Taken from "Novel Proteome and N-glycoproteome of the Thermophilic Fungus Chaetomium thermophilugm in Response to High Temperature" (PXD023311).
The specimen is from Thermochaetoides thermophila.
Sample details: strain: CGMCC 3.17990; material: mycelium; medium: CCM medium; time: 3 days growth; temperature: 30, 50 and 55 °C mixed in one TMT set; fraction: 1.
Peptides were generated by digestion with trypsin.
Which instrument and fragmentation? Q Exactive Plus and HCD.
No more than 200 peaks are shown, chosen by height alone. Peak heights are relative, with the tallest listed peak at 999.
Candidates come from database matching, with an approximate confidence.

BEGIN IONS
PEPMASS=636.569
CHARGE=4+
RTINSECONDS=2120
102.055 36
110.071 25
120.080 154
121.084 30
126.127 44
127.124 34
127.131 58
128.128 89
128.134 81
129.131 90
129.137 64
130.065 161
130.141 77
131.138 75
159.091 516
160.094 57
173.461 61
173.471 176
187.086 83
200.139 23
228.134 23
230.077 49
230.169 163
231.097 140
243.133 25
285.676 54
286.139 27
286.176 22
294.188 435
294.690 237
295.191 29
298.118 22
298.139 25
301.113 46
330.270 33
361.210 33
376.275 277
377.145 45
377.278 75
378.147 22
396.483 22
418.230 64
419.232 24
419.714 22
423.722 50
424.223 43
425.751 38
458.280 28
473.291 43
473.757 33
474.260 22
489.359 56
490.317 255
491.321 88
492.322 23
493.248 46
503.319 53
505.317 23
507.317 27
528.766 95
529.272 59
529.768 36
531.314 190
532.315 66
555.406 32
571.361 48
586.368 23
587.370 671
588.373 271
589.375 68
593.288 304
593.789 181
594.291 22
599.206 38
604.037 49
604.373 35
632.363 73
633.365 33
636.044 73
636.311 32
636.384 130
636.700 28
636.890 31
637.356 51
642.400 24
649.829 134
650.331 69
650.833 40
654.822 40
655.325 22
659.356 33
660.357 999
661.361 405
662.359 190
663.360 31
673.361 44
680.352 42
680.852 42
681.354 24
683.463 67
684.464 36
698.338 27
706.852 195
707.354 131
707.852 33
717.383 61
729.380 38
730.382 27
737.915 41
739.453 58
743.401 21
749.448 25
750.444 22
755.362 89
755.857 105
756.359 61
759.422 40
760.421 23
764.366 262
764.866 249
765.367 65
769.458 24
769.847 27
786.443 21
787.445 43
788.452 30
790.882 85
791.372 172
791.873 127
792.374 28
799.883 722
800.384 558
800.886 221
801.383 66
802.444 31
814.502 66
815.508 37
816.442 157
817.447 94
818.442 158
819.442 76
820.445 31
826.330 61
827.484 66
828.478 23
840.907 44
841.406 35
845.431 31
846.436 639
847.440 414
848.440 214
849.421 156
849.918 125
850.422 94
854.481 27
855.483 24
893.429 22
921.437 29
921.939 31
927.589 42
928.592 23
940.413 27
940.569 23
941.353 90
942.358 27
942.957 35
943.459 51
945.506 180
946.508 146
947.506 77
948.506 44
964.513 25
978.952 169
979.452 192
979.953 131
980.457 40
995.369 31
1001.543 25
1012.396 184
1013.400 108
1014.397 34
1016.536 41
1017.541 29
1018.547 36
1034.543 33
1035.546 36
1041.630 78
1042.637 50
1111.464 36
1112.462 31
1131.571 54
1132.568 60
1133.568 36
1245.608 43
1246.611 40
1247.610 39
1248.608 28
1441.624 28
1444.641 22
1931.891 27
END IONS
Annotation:
y(1) +K[+229.1629]	376.275
y(2) +N	490.317
y(3) +P	587.370
y(3) 2+	294.188
y(5) +GD	759.422
y(6) +G	816.442
y(8) +AF	1034.543
y(9) 2+ +E[+21.9819]	593.288
y(10) 2+ +I	649.829
y(11) 2+ +N	706.852
y(12) 2+ +D	764.366
y(13) 2+ +A	799.883
y(14) 2+ +V	849.421
b(1) +[+229.1629]-M	361.210
b(2) +G	418.230
b(3) +L	531.314
b(4) +E	660.357
b(5) +W	846.436
b(6) +V	945.506
b(7) +A	1016.536
b(8) +D	1131.571
b(9) +N	1245.608
y(2)-NH3	473.291
y(3)-NH3 2+	285.676
y(11)-NH3 2+	698.338
y(12)-H2O 2+	755.362
y(12)-NH3 2+	755.857
y(13)-H2O 2+	790.882
y(13)-NH3 2+	791.372
y(14)-NH3 2+	840.907
a(3)	503.319
a(4)	632.363
a(5)	818.442
internal NI-CO	200.139
internal NI	228.134
internal DN	230.077
internal LE	243.133
internal VAD	286.139
internal ADN	301.113
internal FGGD	377.145
immonium E	102.055
immonium F	120.080
immonium W	159.091
whole tag	230.169
reporter ion	126.127
reporter ion	127.124
reporter ion	127.131
reporter ion	128.128
reporter ion	128.134
reporter ion	129.131
reporter ion	129.137
reporter ion	130.141
reporter ion	131.138
immonium F iso1	121.084
immonium W iso1	160.094
y(3)-NH3 2+ iso1	286.176
y(3) 2+ iso1	294.690
y(3) 2+ iso2	295.191
y(1) iso1	377.278
internal FGGD iso1	378.147
b(2) iso1	419.232
y(2) iso1	491.321
y(2) iso2	492.322
b(3) iso1	532.315
y(3) iso1	588.373
y(3) iso2	589.375
y(9) 2+ iso1	593.789
y(9) 2+ iso2	594.291
a(4) iso1	633.365
y(10) 2+ iso1	650.331
y(10) 2+ iso2	650.833
b(4) iso1	661.361
b(4) iso2	662.359
b(4) iso3	663.360
y(11) 2+ iso1	707.354
y(11) 2+ iso2	707.852
y(12)-NH3 2+ iso1	756.359
y(5) iso1	760.421
y(12) 2+ iso1	764.866
y(12) 2+ iso2	765.367
y(13)-NH3 2+ iso1	791.873
y(13)-NH3 2+ iso2	792.374
y(13) 2+ iso1	800.384
y(13) 2+ iso2	800.886
y(13) 2+ iso3	801.383
y(6) iso1	817.447
a(5) iso1	819.442
a(5) iso2	820.445
y(14)-NH3 2+ iso1	841.406
b(5) iso1	847.440
b(5) iso2	848.440
y(14) 2+ iso1	849.918
y(14) 2+ iso2	850.422
b(6) iso1	946.508
b(6) iso2	947.506
b(6) iso3	948.506
b(7) iso1	1017.541
b(7) iso2	1018.547
y(8) iso1	1035.546
b(8) iso1	1132.568
b(8) iso2	1133.568
b(9) iso1	1246.611
b(9) iso2	1247.610
b(9) iso3	1248.608
Peptide: [+229.1629]-MGLEWVADNIEAFGGDPNK[+229.1629] plus a sodium ion in place of a proton (+21.982 Da), site not determined
Reliability: fairly high, 90%
Protein match: Carboxylic ester hydrolase (CTHT_0020750, G0S3E7) | Residues: 214-232 | Organism: Chaetomium thermophilum | Measured neutral mass: 2542.247 Da